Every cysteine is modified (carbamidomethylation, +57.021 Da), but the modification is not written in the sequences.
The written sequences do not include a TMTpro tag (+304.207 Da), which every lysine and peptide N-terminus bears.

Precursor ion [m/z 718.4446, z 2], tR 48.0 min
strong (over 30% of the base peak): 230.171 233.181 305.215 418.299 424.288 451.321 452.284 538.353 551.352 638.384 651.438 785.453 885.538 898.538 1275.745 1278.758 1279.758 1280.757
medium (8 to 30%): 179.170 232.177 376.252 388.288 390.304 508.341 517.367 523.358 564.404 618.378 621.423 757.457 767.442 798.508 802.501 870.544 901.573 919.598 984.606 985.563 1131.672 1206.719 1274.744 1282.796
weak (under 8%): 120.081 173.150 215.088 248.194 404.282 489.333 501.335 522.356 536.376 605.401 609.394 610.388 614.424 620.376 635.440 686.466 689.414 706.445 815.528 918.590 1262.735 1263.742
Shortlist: {"FVSFISK": 0.99}
Elemental formula: C57[13C]14H112N10[15N]4O16 | Calculated monoisotopic mass: 1434.8732 Da | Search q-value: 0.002 | Cleavage: one end was not made by the enzyme | Order not shown by the fragments: none
Explained peaks:
immonium F 120.081
intact tag 305.215
a_1+ 424.288
y_1+ 451.321
b_1+ 452.284
a_2+ 523.358
y_2+ 538.353
b_2+ 551.352
a_3+ 610.388
b_3-H2O+ 620.376
b_3+ 638.384
y_3+ 651.438
a_4+ 757.457
b_4-H2O+ 767.442
b_4+ 785.453
y_4+ 798.508
a_5+ 870.544
y_5+ 885.538
b_5+ 898.538
y_6+ 984.606
b_6+ 985.563

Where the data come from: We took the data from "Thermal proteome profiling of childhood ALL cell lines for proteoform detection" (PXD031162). The biological source of the sample is Homo sapiens. Thermal proteome profiling of 20 childhood B cell precursor acute lymphoblastic leukemia cell lines was used to detect functional proteoform groups from peptide melting curves and to link proteoform thermal stability to drug sensitivity. Each TMTpro 16-plex set combines eight heating temperatures (41–63 °C) of two cell lines and was deeply fractionated by HiRIEF before LC-MS/MS. Sample conditions: material: cells; health: childhood B cell precursor acute lymphoblastic leukemia; extract: soluble protein after heat treatment; fraction: 56. For digestion, trypsin was used. Recorded with HCD fragmentation (instrument: Q Exactive HF).